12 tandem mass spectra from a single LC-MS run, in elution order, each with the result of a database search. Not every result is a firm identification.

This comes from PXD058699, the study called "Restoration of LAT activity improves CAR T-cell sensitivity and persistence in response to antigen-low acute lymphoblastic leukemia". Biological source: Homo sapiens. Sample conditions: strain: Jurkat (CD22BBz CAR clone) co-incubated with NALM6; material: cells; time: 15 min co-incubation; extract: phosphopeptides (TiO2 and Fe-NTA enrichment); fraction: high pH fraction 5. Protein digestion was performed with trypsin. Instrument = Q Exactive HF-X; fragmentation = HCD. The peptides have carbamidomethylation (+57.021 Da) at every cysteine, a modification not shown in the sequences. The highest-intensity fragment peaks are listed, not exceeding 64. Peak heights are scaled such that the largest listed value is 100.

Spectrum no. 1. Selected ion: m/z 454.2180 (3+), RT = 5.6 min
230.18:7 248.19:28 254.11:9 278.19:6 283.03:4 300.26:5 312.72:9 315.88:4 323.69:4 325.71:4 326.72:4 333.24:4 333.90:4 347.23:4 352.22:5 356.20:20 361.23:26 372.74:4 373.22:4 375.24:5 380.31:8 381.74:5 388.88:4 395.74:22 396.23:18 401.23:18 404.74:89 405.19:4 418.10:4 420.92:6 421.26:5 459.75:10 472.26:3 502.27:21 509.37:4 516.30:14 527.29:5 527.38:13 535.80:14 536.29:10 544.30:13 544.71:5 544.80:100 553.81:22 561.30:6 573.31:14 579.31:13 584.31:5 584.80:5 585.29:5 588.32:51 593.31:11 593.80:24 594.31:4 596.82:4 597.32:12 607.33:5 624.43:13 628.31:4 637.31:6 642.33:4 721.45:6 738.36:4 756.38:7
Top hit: SSGLR[Label:13C(6)]NS[Phospho]ATGYR[Label:13C(6)] (confidence 0.55)
Identified fragments:
544.80	y10-98^2+
588.32	y11-98^2+
593.80	y10^2+
502.27	y4
401.23	y3
573.31	y5
516.30	y9-98^2+
459.75	y8-98^2+
756.38	y7-98
637.31	y11^2+
585.29	y10-17^2+
584.80	y10-18^2+
628.31	y11-18^2+
642.33	y6-98
333.24	int. GLR[Label:13C(6)]

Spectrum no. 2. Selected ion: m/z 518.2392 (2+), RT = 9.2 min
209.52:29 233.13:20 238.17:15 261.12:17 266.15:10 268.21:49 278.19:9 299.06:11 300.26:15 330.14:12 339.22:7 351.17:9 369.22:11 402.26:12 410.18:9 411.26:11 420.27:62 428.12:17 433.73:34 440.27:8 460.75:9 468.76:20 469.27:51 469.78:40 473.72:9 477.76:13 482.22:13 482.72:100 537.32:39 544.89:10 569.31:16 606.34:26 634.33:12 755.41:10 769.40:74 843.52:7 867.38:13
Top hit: APYS[Phospho]PTTSK[Label:2H(4)] (confidence 0.99)
Identified fragments:
482.72	y8^2+
769.40	y7-98
537.32	y5
433.73	y8-98^2+
606.34	y6-98
428.12	int. PYS[Phospho]
238.17	y2
867.38	y7
473.72	y8-18^2+
440.27	y4
339.22	y3

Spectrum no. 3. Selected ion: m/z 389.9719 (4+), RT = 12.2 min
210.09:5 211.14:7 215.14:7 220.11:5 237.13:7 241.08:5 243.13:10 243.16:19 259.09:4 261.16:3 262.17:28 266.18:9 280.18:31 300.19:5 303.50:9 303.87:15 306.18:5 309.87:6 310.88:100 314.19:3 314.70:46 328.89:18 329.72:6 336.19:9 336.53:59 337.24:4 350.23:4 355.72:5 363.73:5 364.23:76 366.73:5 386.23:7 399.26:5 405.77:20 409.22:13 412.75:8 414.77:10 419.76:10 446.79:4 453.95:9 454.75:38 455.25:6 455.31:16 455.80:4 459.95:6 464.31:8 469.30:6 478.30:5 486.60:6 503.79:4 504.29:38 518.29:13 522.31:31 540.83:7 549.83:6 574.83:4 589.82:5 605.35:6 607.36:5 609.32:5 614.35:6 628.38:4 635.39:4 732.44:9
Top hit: VHR[Label:13C(6)]PR[Label:13C(6)]S[Phospho]PILEEK[Label:2H(4)] (confidence 0.99)
Identified fragments:
364.23	b6-98^2+
280.18	y2
522.31	y4
262.17	y2-18
518.29	b8^2+
409.22	y3
732.44	y6
412.75	b7-98^2+
237.13	b2
329.72	b5^2+
469.30	b8-98^2+
486.60	y11^3+
366.73	y6^2+
399.26	b3
478.30	b4-18
635.39	y5
574.83	b9^2+

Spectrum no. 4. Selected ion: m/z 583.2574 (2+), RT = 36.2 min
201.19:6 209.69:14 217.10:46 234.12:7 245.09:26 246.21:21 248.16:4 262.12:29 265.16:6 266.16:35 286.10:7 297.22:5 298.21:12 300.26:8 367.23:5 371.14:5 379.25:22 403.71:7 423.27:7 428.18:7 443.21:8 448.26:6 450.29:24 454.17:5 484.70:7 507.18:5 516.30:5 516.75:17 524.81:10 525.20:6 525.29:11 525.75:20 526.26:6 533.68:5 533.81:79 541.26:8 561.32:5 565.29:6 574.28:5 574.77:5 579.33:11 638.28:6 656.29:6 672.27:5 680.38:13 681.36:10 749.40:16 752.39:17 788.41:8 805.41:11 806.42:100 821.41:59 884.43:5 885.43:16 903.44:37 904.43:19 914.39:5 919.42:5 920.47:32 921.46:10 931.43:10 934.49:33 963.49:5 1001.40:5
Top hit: FNGS[Phospho]TEALDK[Label:2H(4)] (confidence 0.98)
Identified fragments:
806.42	y8-98
266.16	y2
262.12	b2
245.09	b2-17
450.29	y4
379.25	y3
749.40	y7-98
680.38	y6
579.33	y5
403.71	y8-98^2+
234.12	a2
561.32	y5-18
1001.40	y9-17
248.16	y2-18

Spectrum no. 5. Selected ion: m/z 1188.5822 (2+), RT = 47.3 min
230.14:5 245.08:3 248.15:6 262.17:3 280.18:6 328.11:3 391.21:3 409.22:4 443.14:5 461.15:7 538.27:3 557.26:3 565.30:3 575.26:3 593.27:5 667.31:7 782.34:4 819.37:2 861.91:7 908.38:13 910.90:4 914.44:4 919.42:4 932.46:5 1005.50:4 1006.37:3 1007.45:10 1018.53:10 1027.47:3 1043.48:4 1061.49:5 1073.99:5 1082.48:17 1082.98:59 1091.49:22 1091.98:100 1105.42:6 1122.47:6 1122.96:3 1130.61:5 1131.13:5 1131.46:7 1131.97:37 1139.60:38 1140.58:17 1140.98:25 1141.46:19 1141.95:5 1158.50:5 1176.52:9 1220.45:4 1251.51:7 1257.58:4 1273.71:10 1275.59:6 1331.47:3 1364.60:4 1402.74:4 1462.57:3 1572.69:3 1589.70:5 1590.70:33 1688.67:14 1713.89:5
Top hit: LEGPVS[Phospho]PDVEPGK[Label:2H(4)]EETEESK[Label:2H(4)]K[Label:2H(4)] (confidence 0.60)
Identified fragments:
1139.60	prec-98^2+
1273.71	y11
1018.53	y19-98^2+
1713.89	y15
1402.74	y12
1005.50	b10-98
565.30	b6-98

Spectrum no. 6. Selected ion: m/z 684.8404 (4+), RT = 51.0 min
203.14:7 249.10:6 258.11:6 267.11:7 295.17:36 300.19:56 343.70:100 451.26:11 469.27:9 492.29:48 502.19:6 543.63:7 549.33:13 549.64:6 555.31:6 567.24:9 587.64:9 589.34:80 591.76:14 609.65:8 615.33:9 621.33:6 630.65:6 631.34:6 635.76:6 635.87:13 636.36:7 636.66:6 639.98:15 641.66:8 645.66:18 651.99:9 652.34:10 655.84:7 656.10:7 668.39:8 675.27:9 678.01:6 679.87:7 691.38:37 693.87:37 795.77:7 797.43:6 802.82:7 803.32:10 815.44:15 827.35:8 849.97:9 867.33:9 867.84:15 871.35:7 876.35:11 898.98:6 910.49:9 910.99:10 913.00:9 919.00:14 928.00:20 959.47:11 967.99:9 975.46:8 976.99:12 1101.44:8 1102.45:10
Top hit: SS[Phospho]PK[Label:2H(4)]T[Phospho]PPR[Label:13C(6)]R[Label:13C(6)]PVPVADCEPPPVDR[Label:13C(6)] (confidence 0.45); else S[Phospho]S[Phospho]PK[Label:2H(4)]TPPR[Label:13C(6)]R[Label:13C(6)]PVPVADCEPPPVDR[Label:13C(6)] (confidence 0.25); else S[Phospho]SPK[Label:2H(4)]T[Phospho]PPR[Label:13C(6)]R[Label:13C(6)]PVPVADCEPPPVDR[Label:13C(6)] (confidence 0.15)
These differ only in where the modification sits.
Identified fragments (first sequence):
343.70	y6^2+
589.34	y5
492.29	y4
691.38	y18^3+
295.17	y5^2+
815.44	y7
976.99	b17-98^2+
567.24	b5-98
975.46	y8
668.39	y6-18
621.33	y21^4+
797.43	y7-18

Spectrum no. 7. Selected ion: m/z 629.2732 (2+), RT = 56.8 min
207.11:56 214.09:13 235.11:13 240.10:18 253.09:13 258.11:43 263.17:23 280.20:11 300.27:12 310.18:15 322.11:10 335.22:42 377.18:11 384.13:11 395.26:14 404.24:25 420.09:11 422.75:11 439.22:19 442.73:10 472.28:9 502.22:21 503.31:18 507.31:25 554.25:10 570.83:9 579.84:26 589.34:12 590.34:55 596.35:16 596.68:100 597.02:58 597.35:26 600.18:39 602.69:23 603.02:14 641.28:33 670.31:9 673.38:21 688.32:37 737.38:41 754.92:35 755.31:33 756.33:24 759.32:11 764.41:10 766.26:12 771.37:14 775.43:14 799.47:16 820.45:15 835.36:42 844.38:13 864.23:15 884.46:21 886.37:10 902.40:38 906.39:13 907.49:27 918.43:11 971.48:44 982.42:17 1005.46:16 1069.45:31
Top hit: STSFM[Oxidation]SVS[Phospho]PSK[Label:2H(4)] (confidence 0.98)
Identified fragments:
590.34	y6-98
971.48	y9-98
258.11	b3-18
835.36	y7
335.22	y3
737.38	y7-98
688.32	y6
1069.45	y9
404.24	y4-98
756.33	b7
502.22	y4
503.31	y5-98
982.42	y8
918.43	y8-64
442.73	y8-98^2+
670.31	y6-18

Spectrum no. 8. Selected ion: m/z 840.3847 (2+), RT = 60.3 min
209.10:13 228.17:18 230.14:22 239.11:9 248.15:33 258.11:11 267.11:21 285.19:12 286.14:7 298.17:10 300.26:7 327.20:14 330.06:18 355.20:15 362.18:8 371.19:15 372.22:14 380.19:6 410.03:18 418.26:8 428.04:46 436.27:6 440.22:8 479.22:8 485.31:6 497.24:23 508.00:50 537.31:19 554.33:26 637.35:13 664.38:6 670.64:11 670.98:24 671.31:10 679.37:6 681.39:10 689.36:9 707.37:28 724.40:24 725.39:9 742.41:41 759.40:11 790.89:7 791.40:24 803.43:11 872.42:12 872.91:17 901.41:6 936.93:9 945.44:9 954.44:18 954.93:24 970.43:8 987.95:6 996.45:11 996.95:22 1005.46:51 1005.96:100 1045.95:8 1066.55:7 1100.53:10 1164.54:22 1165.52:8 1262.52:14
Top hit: AVDK[Label:2H(4)]PPS[Phospho]PS[Phospho]PIEM[Oxidation]K[Label:2H(4)] (confidence 0.85)
Identified fragments:
791.40	prec-98^2+
1164.54	y10-98
1262.52	y10
637.35	y5
803.43	y7-98
681.39	b7-98
298.17	y2
945.44	b9-98
970.43	y8-98
418.26	b4
286.14	b3
901.41	y7

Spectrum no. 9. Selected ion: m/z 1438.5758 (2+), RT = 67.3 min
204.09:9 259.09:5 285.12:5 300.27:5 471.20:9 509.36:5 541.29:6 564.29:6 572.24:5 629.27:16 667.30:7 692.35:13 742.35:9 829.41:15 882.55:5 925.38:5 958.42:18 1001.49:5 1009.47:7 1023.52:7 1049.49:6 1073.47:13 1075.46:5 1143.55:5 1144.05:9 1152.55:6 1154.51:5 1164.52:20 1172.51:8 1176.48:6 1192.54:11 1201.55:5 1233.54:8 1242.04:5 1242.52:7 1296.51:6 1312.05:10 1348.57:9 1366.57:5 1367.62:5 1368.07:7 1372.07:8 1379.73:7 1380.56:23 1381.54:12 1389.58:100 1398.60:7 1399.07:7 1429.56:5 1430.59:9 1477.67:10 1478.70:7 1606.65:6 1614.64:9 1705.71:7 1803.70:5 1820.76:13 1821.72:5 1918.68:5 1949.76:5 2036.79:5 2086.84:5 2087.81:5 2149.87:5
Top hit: AVQQHQHGYDS[Phospho]DEEVDSELGTWEH (confidence 0.99)
Identified fragments:
1389.58	prec-98^2+
1164.52	b10
958.42	y8
629.27	y5
829.41	b7
692.35	b6
1820.76	b16-98
1312.05	b23-98^2+
1430.59	y12
1348.57	b12-98
1614.64	y14-98
471.20	y3
742.35	y6
1233.54	b11-98
1172.51	y10
1705.71	b15-98
1606.65	b14-98
1176.48	y20-98^2+
1296.51	b22^2+
564.29	b5
1049.49	b9
1949.76	y17-98
2036.79	b18-98
572.24	y4
1154.51	y10-18
1429.56	prec-18^2+
2086.84	y18-98
259.09	int. EE
1803.70	b15
285.12	y2
1075.46	b19-98^2+

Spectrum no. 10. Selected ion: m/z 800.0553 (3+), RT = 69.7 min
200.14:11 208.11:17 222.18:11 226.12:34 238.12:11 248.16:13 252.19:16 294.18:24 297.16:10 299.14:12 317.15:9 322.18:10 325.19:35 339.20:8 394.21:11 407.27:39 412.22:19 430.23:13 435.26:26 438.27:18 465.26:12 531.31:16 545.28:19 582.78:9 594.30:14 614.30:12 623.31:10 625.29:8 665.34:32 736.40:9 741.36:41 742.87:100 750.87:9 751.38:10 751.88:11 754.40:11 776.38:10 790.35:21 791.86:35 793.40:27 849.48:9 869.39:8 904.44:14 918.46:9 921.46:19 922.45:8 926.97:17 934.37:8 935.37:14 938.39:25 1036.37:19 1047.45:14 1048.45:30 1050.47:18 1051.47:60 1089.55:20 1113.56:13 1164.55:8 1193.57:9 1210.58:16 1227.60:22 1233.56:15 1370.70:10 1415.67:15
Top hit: LGSTAPQVLSTSS[Phospho]PAQQAENEAK[Label:2H(4)] (confidence 0.70); else LGSTAPQVLSTS[Phospho]SPAQQAENEAK[Label:2H(4)] (confidence 0.15)
These differ only in where the modification sits.
Identified fragments (first sequence):
325.19	int. PQV
665.34	y6
793.40	y7
1089.55	y10
545.28	y10^2+
412.22	b5-18
921.46	y8
438.27	int. PQVL
904.44	y8-17
594.30	y5
430.23	b5
465.26	y4
754.40	b8
222.18	y2
623.31	y12-98^2+
776.38	y7-17
297.16	int. APQ
736.40	b8-18
317.15	int. GSTA
849.48	b9-18
625.29	int. PAQQAE

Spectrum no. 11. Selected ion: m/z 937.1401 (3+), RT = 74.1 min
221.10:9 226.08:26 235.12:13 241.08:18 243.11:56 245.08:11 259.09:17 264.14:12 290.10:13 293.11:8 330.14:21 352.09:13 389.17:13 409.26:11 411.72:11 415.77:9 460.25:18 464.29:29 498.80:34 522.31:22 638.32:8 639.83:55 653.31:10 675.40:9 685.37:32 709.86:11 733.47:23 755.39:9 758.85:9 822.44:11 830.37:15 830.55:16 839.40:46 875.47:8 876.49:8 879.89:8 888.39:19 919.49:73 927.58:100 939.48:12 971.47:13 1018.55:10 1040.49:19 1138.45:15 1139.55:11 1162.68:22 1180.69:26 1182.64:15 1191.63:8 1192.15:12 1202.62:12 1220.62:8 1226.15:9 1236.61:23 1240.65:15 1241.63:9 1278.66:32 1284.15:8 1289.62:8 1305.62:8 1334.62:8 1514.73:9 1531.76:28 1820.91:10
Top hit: NQSPTEAEK[Label:2H(4)]PASSSLPSS[Phospho]PPPQLLTR[Label:13C(6)] (confidence 0.85)
Identified fragments:
927.58	y8
243.11	b2
639.83	y11^2+
498.80	y9-98^2+
1278.66	y11
464.29	y8^2+
1531.76	b15
1180.69	y11-98
226.08	b2-17
733.47	y6
330.14	b3
1240.65	y23^2+
971.47	b9-18
1820.91	y17
415.77	y7^2+
1514.73	b15-17
1284.15	y24^2+

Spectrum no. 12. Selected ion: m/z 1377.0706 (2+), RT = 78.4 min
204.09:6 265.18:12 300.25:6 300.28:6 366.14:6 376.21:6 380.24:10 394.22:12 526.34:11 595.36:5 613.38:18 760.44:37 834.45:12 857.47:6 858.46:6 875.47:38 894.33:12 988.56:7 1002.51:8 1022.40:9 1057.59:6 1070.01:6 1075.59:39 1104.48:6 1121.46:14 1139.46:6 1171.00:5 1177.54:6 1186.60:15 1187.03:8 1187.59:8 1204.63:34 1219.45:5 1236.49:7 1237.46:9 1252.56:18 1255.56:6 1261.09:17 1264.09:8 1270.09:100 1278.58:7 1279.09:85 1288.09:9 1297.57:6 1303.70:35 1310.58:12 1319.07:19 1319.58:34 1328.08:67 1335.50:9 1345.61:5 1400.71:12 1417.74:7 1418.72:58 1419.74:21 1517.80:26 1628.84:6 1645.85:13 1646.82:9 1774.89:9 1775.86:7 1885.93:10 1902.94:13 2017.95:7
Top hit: GQES[Phospho]S[Phospho]SDQEQVDVESIDFSK[Label:2H(4)]ENK[Label:2H(4)] (confidence 0.60); else GQES[Phospho]SS[Phospho]DQEQVDVESIDFSK[Label:2H(4)]ENK[Label:2H(4)] (confidence 0.20); else GQESS[Phospho]S[Phospho]DQEQVDVESIDFSK[Label:2H(4)]ENK[Label:2H(4)] (confidence 0.15)
These differ only in where the modification sits.
Identified fragments (first sequence):
1328.08	prec-98^2+
1418.72	y12
1075.59	y9
875.47	y7
760.44	y6
1303.70	y11
1204.63	y10
1517.80	y13
613.38	y5
1645.85	y14
1902.94	y16
265.18	y2
1400.71	y12-18
394.22	y3
526.34	y4
1885.93	y16-17
1774.89	y15
988.56	y8
376.21	y3-18
1628.84	y14-17
1057.59	y9-18
857.47	y7-18
595.36	y5-18